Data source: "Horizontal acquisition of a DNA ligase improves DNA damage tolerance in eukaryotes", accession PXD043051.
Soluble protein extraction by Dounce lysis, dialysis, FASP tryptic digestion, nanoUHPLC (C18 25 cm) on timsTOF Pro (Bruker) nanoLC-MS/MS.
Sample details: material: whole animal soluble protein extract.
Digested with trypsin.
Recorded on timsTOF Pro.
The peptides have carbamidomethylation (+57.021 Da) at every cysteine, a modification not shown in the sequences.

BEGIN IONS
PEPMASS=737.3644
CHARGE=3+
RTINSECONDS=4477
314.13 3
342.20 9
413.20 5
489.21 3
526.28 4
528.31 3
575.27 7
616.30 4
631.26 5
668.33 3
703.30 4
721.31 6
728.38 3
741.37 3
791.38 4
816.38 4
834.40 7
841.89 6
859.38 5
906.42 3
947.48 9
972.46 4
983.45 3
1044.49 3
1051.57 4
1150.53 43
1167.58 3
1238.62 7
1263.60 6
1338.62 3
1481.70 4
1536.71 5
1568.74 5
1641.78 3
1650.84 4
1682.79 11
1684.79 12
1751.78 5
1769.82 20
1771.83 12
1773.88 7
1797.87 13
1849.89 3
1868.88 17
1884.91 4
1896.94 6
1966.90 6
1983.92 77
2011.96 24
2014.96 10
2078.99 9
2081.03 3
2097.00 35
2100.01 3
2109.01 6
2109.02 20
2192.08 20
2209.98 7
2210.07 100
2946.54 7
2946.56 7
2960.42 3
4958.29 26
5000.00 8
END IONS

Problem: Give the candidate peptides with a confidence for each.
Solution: ILDVSNSFALPFDEEEKEK (99%)

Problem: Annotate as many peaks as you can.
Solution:
* 791.38 = y6
* 906.42 = y7
* 1150.53 = y9
* 1263.60 = y10
* 1481.70 = y12
* 741.37 = y12^2
* 1568.74 = y13
* 1682.79 = y14
* 841.89 = y14^2
* 1769.82 = y15
* 1868.88 = y16
* 1983.92 = y17
* 2097.00 = y18
* 342.20 = b3
* 528.31 = b5
* 947.48 = b9
* 1751.78 = y15-18
* 1966.90 = y17-17
* 983.45 = y17-18^2
* 2078.99 = y18-18
* 2210.07 = p

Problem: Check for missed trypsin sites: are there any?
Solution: 1, C-terminal to K17.

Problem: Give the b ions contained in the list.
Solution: b3, b5 and b9.